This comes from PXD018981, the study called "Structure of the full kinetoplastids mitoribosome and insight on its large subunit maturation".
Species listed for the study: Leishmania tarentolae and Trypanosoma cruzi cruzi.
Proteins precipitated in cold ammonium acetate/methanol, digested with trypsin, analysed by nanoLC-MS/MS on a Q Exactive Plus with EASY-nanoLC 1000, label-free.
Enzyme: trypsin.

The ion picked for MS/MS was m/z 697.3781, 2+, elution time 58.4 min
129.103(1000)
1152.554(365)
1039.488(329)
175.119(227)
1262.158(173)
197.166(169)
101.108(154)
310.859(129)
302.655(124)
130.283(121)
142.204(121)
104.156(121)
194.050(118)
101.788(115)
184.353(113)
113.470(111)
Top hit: KLLGSSAASSSMVR, probability 0.60
Marked peaks: 101.108 (a1+), 175.119 (y1+), 1039.488 (y11+), 1152.554 (y12+)